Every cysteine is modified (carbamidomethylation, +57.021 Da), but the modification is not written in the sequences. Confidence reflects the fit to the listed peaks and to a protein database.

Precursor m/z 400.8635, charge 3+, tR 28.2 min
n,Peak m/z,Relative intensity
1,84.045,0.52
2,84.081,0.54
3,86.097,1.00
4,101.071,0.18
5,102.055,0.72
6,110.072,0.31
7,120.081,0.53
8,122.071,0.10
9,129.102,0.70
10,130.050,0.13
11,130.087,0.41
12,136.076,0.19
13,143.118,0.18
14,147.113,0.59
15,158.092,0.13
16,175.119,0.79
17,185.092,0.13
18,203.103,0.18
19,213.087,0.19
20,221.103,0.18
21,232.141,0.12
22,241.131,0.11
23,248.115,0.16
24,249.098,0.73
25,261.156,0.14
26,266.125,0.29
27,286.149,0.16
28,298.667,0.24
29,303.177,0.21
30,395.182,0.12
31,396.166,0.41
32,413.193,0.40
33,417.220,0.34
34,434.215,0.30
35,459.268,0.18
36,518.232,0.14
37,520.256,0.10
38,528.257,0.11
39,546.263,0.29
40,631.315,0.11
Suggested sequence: QHFLEENQR
ID confidence: secure, 99%
Lower-ranked matches: none found
Mods: none
Molecular formula: C51H77N17O17
Explained intensity: 59%
Measured neutral mass: 1199.569 Da
Stretches of unproven order: Q1-H2, L4-E5
Fragment assignments: y1 (175.119), y2 (303.177), y3 (417.220), y4 (546.263), b2 (266.125), b3 (413.193), y1-NH3 (158.092), y2-NH3 (286.149), y4-H2O (528.257), b2-H2O (248.115), b2-NH3 (249.098), b3-NH3 (396.166), a1 (101.071), imm E-H2O (84.045), imm L/I (86.097), imm E (102.055), imm H (110.072), imm F (120.081)

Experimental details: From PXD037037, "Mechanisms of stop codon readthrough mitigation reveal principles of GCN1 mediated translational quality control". Species listed for the study: Caenorhabditis elegans and Homo sapiens. The digestion used trypsin. MS/MS on Q Exactive HF, fragmentation by HCD.